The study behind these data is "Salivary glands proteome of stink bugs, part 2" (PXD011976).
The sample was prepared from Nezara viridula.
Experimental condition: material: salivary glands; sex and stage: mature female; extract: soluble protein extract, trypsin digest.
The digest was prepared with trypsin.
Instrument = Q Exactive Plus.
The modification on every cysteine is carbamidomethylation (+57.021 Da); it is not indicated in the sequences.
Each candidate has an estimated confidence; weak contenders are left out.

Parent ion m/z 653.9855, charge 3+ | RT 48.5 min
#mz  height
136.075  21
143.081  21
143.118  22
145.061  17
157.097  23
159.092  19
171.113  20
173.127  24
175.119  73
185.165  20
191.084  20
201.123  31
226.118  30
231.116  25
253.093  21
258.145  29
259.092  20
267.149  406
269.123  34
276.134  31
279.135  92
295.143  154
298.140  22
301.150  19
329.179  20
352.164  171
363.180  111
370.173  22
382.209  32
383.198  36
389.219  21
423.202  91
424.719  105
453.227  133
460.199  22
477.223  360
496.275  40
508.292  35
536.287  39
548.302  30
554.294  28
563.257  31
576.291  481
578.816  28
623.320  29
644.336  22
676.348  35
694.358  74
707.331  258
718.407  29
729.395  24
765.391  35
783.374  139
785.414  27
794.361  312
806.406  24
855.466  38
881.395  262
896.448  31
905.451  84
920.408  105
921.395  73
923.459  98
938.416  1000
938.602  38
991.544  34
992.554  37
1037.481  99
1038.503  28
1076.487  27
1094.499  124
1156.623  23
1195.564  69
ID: FFGALSAATGVGSSMVNGMR [0.99]
Molecular formula: C84H134N24O26S2 | Precursor error: +0.2 ppm | Explained intensity: 79% | Protein match: Neuropeptide (NEZAVI_LOCUS10464, A0A9P0HGL9) | Species: Nezara viridula | Neutral mass: 1958.935 Da
Identified fragments: 143.081: int(AA), 145.061: int(GS), 157.097: int(GV), 173.127: int(LS-CO), 175.119: y1, 201.123: int(LS), 231.116: int(MV), 258.145: int(TGV), 267.149: a2, 276.134: int(FGA), 295.143: b2, 301.150: int(AATG), 329.179: int(GALS), 352.164: b3, 363.180: y3, 389.219: int(FGAL), 423.202: b4, 460.199: y4-NH3, 477.223: y4, 508.292: a5, 536.287: b5, 576.291: y5, 623.320: b6, 676.348: b7-H2O, 694.358: b7, 707.331: y6, 765.391: b8, 794.361: y7, 881.395: y8, 905.451: b10-H2O, 920.408: y9-H2O, 921.395: y9-NH3, 923.459: b10, 938.416: y9, 1037.481: y10, 1076.487: y11-H2O, 1094.499: y11, 1195.564: y12